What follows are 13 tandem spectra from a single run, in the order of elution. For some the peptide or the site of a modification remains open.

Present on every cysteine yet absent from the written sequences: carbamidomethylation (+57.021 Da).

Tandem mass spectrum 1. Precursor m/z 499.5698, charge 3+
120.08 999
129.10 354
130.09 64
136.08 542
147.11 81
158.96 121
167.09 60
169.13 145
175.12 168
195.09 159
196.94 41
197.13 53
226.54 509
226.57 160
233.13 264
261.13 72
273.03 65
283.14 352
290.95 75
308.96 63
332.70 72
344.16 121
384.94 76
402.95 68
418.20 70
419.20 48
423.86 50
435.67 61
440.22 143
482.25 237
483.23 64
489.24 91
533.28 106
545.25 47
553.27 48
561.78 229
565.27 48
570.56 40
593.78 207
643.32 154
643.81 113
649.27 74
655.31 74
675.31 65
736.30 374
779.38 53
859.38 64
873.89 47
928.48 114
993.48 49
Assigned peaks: 120.08 -> immonium F; 136.08 -> immonium Y; 129.10 -> y1-H2O; 283.14 -> a2; 561.78 -> y10-CH4SO^2; 593.78 -> y10^2; 928.48 -> y8-CH4SO; 147.11 -> y1; 675.31 -> y11^2; 130.09 -> y1-NH3; 565.27 -> y9^2; 545.25 -> b9^2
Proposed sequence: FYGHAERLDNM(ox)K
Estimated confidence: probable
Alternatives: none in contention
Mods: oxidation on M11 | Formula: C65H97N19O20S | Share of listed intensity explained: 42% | Order taken from the database: H4-D9, N10-M11

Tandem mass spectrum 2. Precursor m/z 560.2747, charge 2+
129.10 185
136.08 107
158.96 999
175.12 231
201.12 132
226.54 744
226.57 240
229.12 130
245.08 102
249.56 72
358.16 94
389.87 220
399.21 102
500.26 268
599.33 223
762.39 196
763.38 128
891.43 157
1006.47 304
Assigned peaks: 1006.47 -> y8; 500.26 -> y4; 175.12 -> y1; 599.33 -> y5; 762.39 -> y6; 891.43 -> y7; 201.12 -> a2; 229.12 -> b2; 136.08 -> immonium Y; 399.21 -> y3; 245.08 -> int. DE; 358.16 -> b3
Proposed sequence: IDEYVTHSR
Estimated confidence: confident
Alternatives: none in contention
Mods: none | Formula: C48H74N14O17 | Share of listed intensity explained: 44% | Order taken from the database: H7-S8

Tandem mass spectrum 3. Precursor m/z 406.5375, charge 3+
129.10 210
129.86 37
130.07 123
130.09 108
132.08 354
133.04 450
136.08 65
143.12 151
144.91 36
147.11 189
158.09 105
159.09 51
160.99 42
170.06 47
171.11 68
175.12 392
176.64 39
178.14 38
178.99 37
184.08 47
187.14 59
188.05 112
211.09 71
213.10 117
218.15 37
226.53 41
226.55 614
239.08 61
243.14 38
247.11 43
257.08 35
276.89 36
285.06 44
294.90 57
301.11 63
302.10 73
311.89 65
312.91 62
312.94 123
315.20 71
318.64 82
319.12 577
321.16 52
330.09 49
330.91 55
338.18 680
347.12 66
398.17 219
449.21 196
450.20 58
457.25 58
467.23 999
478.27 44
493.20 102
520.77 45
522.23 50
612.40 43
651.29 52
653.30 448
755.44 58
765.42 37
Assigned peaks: 129.10 -> y1-H2O; 147.11 -> y1; 143.12 -> a2; 130.09 -> y1-NH3; 315.20 -> y3; 171.11 -> b2; 136.08 -> immonium Y; 478.27 -> y4; 218.15 -> y2
Proposed sequence: LGLGDHM(ox)YPAK
Estimated confidence: probable
Alternatives: none in contention
Mods: oxidation on M7 | Formula: C54H84N14O16S | Share of listed intensity explained: 11% | Order taken from the database: L1-G2, L3-M7

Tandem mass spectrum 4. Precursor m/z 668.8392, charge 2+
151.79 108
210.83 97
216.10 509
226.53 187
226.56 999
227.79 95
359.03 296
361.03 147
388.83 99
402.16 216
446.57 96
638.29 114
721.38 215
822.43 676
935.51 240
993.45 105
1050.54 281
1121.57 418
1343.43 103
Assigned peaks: 822.43 -> y8; 216.10 -> b2; 1121.57 -> y11; 1050.54 -> y10; 935.51 -> y9; 402.16 -> b4; 721.38 -> y7
Proposed sequence: SQADITSSTASLR
Estimated confidence: probable
Alternatives: none in contention
Mods: none | Formula: C53H93N17O23 | Share of listed intensity explained: 51% | Order taken from the database: S1-Q2, S7-R13

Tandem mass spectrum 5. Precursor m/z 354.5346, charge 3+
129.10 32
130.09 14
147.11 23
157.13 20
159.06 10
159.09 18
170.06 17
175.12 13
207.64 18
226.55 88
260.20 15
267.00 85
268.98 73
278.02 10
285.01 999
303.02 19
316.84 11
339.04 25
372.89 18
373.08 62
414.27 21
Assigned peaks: 129.10 -> y1-H2O; 147.11 -> y1; 414.27 -> y4; 159.09 -> immonium W; 207.64 -> y4^2; 260.20 -> y2; 130.09 -> y1-NH3; 316.84 -> y8^3
Proposed sequence: LPWNHPGLK
Estimated confidence: probable
Alternatives: none in contention
Mods: none | Formula: C51H76N14O11 | Share of listed intensity explained: 9% | Order taken from the database: P2-H5, P6-G7

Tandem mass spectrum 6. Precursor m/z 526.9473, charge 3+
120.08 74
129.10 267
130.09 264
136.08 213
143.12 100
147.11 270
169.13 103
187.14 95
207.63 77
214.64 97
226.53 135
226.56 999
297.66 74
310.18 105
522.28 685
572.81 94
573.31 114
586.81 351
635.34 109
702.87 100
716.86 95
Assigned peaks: 522.28 -> b8^2; 586.81 -> b9^2; 147.11 -> y1; 129.10 -> y1-H2O; 130.09 -> y1-NH3; 136.08 -> immonium Y; 635.34 -> b10^2; 310.18 -> y2; 702.87 -> y11-H2O^2; 716.86 -> b11^2
Proposed sequence: RREPYLLDEPYK
Estimated confidence: probable
Alternatives: none in contention
Mods: none | Formula: C72H111N19O21 | Share of listed intensity explained: 56% | Order taken from the database: R1-D8

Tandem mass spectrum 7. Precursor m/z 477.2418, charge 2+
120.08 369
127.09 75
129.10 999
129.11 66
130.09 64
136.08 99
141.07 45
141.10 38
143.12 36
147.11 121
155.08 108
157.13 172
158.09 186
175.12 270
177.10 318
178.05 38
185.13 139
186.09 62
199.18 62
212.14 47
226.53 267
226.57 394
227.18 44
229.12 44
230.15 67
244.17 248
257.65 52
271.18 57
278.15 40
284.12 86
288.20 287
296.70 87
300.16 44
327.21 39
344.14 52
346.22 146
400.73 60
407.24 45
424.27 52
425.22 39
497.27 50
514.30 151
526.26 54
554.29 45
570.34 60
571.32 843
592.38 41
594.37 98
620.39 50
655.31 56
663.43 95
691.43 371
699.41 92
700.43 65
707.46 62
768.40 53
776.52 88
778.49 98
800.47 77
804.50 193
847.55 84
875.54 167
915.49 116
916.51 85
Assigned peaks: 129.10 -> y1-H2O; 120.08 -> immonium F; 158.09 -> a2; 147.11 -> y1; 130.09 -> y1-NH3; 186.09 -> b2; 271.18 -> a3; 655.31 -> y5; 768.40 -> y6; 278.15 -> y2
Proposed sequence: NALETFMK
Estimated confidence: probable
Alternatives: none in contention
Mods: none | Formula: C42H68N10O13S | Share of listed intensity explained: 23% | Order taken from the database: N1-A2, E4-F6

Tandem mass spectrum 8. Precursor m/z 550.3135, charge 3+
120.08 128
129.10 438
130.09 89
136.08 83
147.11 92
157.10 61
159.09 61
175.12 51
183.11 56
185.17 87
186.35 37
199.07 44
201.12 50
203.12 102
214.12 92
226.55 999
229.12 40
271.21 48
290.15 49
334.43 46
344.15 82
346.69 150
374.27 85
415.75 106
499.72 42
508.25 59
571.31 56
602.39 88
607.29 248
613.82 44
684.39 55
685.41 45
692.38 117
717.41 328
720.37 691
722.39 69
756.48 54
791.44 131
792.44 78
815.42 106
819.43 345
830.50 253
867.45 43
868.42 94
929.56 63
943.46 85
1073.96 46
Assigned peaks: 720.37 -> b6; 129.10 -> y1-H2O; 819.43 -> b7; 717.41 -> y6; 830.50 -> y7; 607.29 -> b5; 791.44 -> a7; 692.38 -> a6; 415.75 -> y7^2; 147.11 -> y1; 130.09 -> y1-NH3; 602.39 -> y5; 374.27 -> y3; 136.08 -> immonium Y; 344.15 -> int. LDD; 929.56 -> y8; 201.12 -> int. LD-CO; 199.07 -> b2-H2O; 229.12 -> int. LD
Proposed sequence: TDRYALVLDDLKVK
Estimated confidence: confident
Alternatives: none in contention
Mods: none | Formula: C74H125N19O23 | Share of listed intensity explained: 54% | Order taken from the database: T1-A5, D10-L11, K12-V13

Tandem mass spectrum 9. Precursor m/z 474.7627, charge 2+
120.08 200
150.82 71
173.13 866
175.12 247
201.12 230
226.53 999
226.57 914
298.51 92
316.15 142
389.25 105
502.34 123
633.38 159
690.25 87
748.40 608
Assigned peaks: 173.13 -> a2; 748.40 -> y6; 175.12 -> y1; 201.12 -> b2; 633.38 -> y5; 316.15 -> b3; 502.34 -> y4; 389.25 -> y3
Proposed sequence: SLDMLTLR
Estimated confidence: confident
Alternatives: none in contention
Mods: none | Formula: C40H73N11O13S | Share of listed intensity explained: 51% | Order taken from the database: S1-L2, T6-L7

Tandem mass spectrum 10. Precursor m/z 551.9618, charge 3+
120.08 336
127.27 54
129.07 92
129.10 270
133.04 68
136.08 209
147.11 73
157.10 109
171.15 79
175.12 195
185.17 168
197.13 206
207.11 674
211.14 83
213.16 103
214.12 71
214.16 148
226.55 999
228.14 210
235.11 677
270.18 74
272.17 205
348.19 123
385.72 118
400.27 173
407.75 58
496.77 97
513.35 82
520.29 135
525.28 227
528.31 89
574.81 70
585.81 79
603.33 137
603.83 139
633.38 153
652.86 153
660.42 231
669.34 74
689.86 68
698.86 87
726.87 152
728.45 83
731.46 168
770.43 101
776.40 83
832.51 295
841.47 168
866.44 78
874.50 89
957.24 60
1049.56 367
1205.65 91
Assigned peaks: 175.12 -> y1; 841.47 -> y7; 633.38 -> y5; 214.16 -> a2; 520.29 -> y4; 385.72 -> y6^2; 770.43 -> y6; 528.31 -> y9^2; 585.81 -> y10^2; 866.44 -> b8-H2O; 689.86 -> b12^2
Proposed sequence: QIQNDTLAHLIMTR
Estimated confidence: probable
Alternatives: none in contention
Mods: none | Formula: C70H120N22O22S | Share of listed intensity explained: 15% | Order taken from the database: Q1-N4, T6-L7, I11-M12
Further peaks fit a co-eluting peptide: SFIVGVGCTAFIKPR, charge 3, m/z 551.30; its peaks: 235.11 -> b2; 272.17 -> y2; 348.19 -> b3; 400.27 -> y3; 513.35 -> y4; 660.42 -> y5; 731.46 -> y6; 1049.56 -> y9; 1205.65 -> y11

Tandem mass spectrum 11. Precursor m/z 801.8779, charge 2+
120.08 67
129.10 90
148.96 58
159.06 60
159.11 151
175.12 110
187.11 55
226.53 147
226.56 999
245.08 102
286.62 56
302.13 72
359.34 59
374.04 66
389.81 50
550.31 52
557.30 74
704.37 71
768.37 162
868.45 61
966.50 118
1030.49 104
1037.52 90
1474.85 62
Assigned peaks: 768.37 -> y6; 159.11 -> a2; 966.50 -> y8-CH4SO; 175.12 -> y1; 1030.49 -> y8; 302.13 -> b3; 704.37 -> y6-CH4SO; 120.08 -> immonium F; 187.11 -> b2
Proposed sequence: SVDEAAYVFGLM(ox)ER
Estimated confidence: probable
Alternatives: none in contention
Mods: oxidation on M12 | Formula: C70H107N17O24S | Share of listed intensity explained: 31% | Order taken from the database: S1-V2, E4-A6, Y7-V8, F9-E13

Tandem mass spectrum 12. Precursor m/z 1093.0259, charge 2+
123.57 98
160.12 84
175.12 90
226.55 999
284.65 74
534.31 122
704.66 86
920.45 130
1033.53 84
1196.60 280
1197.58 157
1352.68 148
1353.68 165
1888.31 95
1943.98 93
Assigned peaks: 1196.60 -> y9; 1353.68 -> y11 M+1; 1352.68 -> y11; 920.45 -> y7; 534.31 -> y4; 175.12 -> y1; 1033.53 -> y8
Proposed sequence: ILDDDNFGVYIEQEPYVR
Estimated confidence: probable
Alternatives: none in contention
Mods: none | Formula: C99H145N23O33 | Share of listed intensity explained: 38% | Order taken from the database: I1-F7, G8-V9, E12-E14, P15-V17

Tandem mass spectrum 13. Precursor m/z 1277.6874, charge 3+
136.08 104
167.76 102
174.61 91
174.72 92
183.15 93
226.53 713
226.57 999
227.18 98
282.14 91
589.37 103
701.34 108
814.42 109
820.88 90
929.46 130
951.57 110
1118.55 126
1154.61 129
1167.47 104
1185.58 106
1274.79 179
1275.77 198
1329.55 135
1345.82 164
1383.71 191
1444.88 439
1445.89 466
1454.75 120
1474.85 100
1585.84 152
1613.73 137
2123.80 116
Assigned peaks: 1445.89 -> b14 M+1; 1444.88 -> b14; 1383.71 -> y13; 1274.79 -> b12; 1345.82 -> b13; 1585.84 -> y15; 1154.61 -> y10; 951.57 -> b9; 1185.58 -> y24-NH3^2
Proposed sequence: GLPITEALRPLIAVPTTAGTGSETTGTAILDITSMSFK
Estimated confidence: possible
Alternatives: none in contention

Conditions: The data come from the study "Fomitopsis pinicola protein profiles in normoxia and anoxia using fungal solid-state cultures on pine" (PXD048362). Taxonomy: Fomitopsis pinicola. Peptides were produced with trypsin as the protease. Recorded on Orbitrap Exploris 480.